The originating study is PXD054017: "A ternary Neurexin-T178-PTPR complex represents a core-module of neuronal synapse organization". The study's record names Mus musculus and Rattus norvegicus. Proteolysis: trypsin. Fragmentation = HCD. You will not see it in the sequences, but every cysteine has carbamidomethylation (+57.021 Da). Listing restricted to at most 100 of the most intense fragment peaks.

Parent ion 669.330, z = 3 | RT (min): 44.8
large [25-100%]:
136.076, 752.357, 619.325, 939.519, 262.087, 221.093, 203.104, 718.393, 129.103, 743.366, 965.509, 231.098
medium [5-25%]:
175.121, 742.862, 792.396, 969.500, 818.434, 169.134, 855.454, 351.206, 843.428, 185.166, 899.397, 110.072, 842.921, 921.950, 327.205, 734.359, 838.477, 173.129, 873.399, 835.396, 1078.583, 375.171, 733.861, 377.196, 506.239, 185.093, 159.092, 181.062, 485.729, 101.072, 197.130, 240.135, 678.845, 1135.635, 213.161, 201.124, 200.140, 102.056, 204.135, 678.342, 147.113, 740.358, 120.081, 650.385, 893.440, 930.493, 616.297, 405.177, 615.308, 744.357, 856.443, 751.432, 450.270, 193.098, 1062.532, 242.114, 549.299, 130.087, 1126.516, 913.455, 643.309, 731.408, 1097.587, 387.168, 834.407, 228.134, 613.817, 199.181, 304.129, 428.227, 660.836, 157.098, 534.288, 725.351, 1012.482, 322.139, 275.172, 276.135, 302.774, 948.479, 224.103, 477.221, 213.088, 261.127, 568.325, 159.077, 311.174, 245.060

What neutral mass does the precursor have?
It comes to 2004.968 Da, via (m/z − 1.00728) × 3.

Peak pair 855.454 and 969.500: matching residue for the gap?
Delta = 114.046; match: asparagine (N) (residue mass 114.043).

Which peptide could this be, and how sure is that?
{"YGTTVEEEKNHVLEMAR": 0.99}

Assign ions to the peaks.
| m/z | ion |
|---|---|
| 175.121 | y1 |
| 377.196 | y3 |
| 506.239 | y4 |
| 619.325 | y5 |
| 718.393 | y6 |
| 855.454 | y7 |
| 428.227 | y7^2 |
| 969.500 | y8 |
| 1097.587 | y9 |
| 549.299 | y9^2 |
| 613.817 | y10^2 |
| 678.342 | y11^2 |
| 742.862 | y12^2 |
| 792.396 | y13^2 |
| 842.921 | y14^2 |
| 893.440 | y15^2 |
| 921.950 | y16^2 |
| 221.093 | b2 |
| 322.139 | b3 |
| 733.861 | y12-H2O^2 |
| 734.359 | y12-NH3^2 |
| 834.407 | y14-NH3^2 |
| 304.129 | b3-H2O |
| 405.177 | b4-H2O |
| 193.098 | a2 |
| 102.056 | immonium E |
| 110.072 | immonium H |
| 136.076 | immonium Y |
| 678.845 | y11^2 13C |
| 743.366 | y12^2 13C |
| 843.428 | y14^2 13C |

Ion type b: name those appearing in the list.
b2 and b3.

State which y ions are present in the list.
y1, y3, y4, y5, y6, y7, y8, y9, y10, y11, y12, y13, y14, y15 and y16.

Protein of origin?
Teneurin-1 (Tenm1, Q9WTS4, Mus musculus), residues 2641 to 2657; the same sequence is also encoded elsewhere (other genes: 1).